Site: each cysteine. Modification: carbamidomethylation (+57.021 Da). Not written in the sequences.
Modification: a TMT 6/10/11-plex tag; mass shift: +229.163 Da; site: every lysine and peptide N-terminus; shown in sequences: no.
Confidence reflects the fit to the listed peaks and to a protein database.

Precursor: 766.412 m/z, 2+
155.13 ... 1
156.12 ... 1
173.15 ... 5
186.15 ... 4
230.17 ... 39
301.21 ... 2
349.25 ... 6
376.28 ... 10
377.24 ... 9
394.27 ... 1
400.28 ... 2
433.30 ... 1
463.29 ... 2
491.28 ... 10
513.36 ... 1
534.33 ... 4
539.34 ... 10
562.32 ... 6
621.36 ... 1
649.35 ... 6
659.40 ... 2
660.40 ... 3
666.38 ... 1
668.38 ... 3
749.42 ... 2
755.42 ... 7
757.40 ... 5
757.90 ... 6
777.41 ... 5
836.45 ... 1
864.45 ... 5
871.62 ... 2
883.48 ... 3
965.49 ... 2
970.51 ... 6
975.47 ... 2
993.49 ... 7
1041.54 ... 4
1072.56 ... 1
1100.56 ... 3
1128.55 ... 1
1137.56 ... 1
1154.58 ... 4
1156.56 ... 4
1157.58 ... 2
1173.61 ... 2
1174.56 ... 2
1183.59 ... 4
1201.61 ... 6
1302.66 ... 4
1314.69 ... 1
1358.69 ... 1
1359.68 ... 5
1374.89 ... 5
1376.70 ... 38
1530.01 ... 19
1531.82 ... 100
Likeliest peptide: FNASQSEYK
Assignment confidence: 0.99
Calculated monoisotopic mass: 1530.8084 Da
Cleavages seen: 8 of 8
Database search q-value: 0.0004
Organism: Cupriavidus necator
Measured neutral mass: 1530.809 Da
Order not shown by the fragments: none
Fragment assignments:
intact tag 230.17
a1 349.25
y1 376.28
b1 377.24
a2 463.29
b2 491.28
a3 534.33
y2 539.34
b3 562.32
a4 621.36
b4 649.35
y3 668.38
a5 749.42
y4 755.42
parent-18^2 757.40
parent-17^2 757.90
b5 777.41
a6 836.45
b6 864.45
y5 883.48
a7 965.49
y6 970.51
b7-18 975.47
b7 993.49
y7 1041.54
a8 1128.55
b8 1156.56
parent 1531.82

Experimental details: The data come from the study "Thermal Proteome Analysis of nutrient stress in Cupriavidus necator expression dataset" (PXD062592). The biological material was derived from Cupriavidus necator H16. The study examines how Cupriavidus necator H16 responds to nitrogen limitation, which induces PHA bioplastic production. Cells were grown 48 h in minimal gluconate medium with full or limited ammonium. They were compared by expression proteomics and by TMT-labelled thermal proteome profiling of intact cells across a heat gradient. Recorded for this sample: strain: H16; material: cells. The protease used was trypsin. Spectra were acquired on Q Exactive. Peaks come from MaxQuant's processed lists, in which most multiply charged fragments are given as 1+.